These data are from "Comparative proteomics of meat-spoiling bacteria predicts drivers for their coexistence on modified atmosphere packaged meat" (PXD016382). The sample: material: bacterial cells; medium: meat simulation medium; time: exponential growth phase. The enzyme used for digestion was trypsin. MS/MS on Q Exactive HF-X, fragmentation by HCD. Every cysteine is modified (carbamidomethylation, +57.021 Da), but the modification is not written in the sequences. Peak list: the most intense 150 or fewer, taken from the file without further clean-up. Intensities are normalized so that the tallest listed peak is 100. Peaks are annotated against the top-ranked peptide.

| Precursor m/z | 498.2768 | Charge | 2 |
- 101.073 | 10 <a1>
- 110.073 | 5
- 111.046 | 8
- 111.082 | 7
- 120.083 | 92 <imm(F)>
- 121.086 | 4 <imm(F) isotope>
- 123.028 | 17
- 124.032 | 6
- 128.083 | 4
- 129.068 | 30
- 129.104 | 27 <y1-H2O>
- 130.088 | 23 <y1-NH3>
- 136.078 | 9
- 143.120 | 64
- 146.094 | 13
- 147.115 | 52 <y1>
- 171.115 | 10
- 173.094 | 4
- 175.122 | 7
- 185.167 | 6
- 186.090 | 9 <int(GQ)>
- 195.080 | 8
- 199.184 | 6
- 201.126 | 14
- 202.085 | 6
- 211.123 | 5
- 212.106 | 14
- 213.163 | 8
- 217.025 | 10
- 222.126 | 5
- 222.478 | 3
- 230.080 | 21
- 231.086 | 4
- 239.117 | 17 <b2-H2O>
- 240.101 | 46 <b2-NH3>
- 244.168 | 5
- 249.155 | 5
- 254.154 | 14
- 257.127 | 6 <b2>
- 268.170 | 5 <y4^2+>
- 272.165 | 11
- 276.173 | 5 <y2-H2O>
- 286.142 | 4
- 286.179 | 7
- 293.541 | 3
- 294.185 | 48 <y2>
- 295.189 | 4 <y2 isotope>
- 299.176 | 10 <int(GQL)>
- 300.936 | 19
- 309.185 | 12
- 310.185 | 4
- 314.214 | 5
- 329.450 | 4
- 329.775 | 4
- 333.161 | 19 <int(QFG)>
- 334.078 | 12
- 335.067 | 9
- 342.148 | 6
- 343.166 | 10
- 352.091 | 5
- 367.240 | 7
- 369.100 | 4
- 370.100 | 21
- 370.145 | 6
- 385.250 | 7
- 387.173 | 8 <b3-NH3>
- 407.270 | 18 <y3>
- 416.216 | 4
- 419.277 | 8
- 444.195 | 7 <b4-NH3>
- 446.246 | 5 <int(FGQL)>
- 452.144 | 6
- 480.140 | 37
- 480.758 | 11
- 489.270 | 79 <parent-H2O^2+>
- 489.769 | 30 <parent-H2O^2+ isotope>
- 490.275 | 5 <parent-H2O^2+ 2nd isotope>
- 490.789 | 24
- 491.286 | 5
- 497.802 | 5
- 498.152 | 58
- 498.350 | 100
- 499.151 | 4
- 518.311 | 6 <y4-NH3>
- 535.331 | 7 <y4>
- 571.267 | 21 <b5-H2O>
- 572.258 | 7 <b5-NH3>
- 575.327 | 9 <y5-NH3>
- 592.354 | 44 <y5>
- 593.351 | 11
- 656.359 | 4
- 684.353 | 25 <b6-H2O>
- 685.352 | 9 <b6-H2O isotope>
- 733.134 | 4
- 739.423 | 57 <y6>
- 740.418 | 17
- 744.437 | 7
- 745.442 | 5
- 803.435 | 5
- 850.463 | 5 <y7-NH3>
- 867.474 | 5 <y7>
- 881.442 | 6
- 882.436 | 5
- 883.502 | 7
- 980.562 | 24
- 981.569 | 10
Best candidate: QQFGQLFK (prob. 99%)
Modified residues: none
Formula: C47H70N12O12
Calculated monoisotopic mass: 994.5236 Da
Mass error: +15.5 ppm
Intensity explained: 46%
Bonds covered: 7 of 7
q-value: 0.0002
Source protein: Single-stranded-DNA-specific exonuclease RecJ (recJ, A0AAW9JRD0)
Observed mass: 994.539 Da
Order not shown by the fragments: none